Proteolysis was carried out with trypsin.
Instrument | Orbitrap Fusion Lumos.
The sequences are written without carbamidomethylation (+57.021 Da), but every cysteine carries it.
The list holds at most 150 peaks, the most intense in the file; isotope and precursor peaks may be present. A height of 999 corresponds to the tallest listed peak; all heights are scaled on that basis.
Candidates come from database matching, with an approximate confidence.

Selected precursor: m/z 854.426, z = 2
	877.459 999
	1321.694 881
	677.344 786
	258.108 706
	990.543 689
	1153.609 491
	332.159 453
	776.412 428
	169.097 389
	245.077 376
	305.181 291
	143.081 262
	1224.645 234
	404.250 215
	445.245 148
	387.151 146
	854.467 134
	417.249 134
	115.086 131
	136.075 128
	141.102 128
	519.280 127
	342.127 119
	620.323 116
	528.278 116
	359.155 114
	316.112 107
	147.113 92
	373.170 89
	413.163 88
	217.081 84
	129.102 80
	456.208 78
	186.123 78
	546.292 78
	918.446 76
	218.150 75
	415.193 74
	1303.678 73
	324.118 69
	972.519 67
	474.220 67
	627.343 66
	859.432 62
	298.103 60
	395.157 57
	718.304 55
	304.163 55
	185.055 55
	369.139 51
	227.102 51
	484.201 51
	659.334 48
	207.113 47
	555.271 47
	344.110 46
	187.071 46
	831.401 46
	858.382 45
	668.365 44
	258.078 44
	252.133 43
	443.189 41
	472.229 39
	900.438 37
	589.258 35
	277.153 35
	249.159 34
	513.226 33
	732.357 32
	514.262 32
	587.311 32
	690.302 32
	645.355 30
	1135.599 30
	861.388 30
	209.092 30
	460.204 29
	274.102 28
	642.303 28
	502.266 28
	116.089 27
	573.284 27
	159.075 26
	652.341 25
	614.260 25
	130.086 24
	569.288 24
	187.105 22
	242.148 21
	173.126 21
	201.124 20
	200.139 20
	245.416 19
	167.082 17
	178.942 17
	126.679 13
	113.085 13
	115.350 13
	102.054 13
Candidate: AADEPAYLTVGTDVSAK
Estimated confidence: firm
Monoisotopic mass: 1706.8363 Da
Cleavages seen: 15 of 16
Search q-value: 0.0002
Precursor neutral mass: 1706.837 Da
Fragment assignments:
- 877.459: y9
- 1321.694: y13
- 677.344: y7
- 258.108: b3
- 990.543: y10
- 1153.609: y11
- 332.159: internal PAY
- 776.412: y8
- 169.097: internal PA
- 245.077: internal DE
- 305.181: y3
- 143.081: b2
- 1224.645: y12
- 404.250: y4
- 445.245: internal PAYL
- 387.151: b4
- 115.086: a2
- 136.075: immonium Y
- 141.102: internal PA-CO
- 519.280: y5
- 342.127: internal DEP
- 620.323: y6
- 359.155: a4
- 316.112: internal ADE
- 147.113: y1
- 373.170: internal VGTD
- 413.163: internal ADEP
- 217.081: internal TD
- 129.102: y1-H2O
- 456.208: a5
- 546.292: internal PAYLT
- 218.150: y2
- 1303.678: y13-H2O
- 324.118: internal DEP-H2O
- 298.103: internal ADE-H2O
- 718.304: b7
- 369.139: b4-H2O
- 227.102: internal EP
- 484.201: b5
- 659.334: y7-H2O
- 187.071: internal AD
- 277.153: internal YL
- 249.159: internal YL-CO
- 645.355: internal PAYLTV
- 1135.599: y11-H2O
- 209.092: internal EP-H2O
- 274.102: internal GTD
- 116.089: a2+i
- 159.075: internal GT
- 652.341: y13-H2O²⁺
- 130.086: y1-NH3
- 187.105: internal VS
- 201.124: y2-NH3
- 200.139: y2-H2O
- 102.054: immonium E